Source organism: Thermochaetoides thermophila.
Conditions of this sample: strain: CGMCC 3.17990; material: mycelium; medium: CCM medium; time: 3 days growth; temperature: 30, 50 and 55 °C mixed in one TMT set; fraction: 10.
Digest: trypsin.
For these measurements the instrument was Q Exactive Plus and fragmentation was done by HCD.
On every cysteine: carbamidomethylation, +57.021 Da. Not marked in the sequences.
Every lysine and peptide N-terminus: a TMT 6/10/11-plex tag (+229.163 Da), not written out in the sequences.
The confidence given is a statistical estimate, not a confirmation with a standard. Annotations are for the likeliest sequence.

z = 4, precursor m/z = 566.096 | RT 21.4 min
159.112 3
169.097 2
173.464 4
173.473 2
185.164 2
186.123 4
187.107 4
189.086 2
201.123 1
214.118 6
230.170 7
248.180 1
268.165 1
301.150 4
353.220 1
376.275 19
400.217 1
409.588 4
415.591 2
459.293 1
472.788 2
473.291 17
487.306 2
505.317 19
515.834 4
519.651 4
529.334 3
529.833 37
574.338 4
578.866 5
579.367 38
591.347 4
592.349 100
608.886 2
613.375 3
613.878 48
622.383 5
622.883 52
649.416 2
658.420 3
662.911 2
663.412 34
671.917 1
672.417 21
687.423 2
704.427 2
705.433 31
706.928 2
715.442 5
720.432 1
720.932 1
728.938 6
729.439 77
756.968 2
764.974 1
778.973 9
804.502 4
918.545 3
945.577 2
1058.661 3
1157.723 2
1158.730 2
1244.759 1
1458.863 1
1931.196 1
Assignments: 376.275 y1 +K | 505.317 y2 +E | 592.349 y3 +S | 705.433 y4 +I | 353.220 y4 2+ | 804.502 y5 +V | 918.545 y6 +N | 945.577 b5 | 473.291 b5 2+ | 1058.661 b6 +I | 529.833 b6 2+ | 1157.723 b7 +V | 579.367 b7 2+ | 1244.759 b8 +S | 622.883 b8 2+ | 672.417 b9 2+ +V | 729.439 b10 2+ +N | 778.973 b11 2+ +V | 487.306 y2-H2O | 574.338 y3-H2O | 687.423 y4-H2O | 613.878 b8-H2O 2+ | 663.412 b9-H2O 2+ | 720.432 b10-H2O 2+ | 720.932 b10-NH3 2+ | 159.112 internal-VS-CO | 169.097 internal-VS-H2O | 186.123 internal-VN-CO | 187.107 internal-VS | 201.123 internal-IS | 214.118 internal-VN | 301.150 internal-SVN | 400.217 internal-VSVN | 230.170 cleaved tag | 1158.730 b7 13C
Assignment: KATGEIVSVNVISEK
Reliability: confident
Modified residues: only the fixed ones | Formula: C92[13C]12H180N21[15N]3O30 | Calculated monoisotopic mass: 2260.3611 Da | Bond coverage: 10 of 14 | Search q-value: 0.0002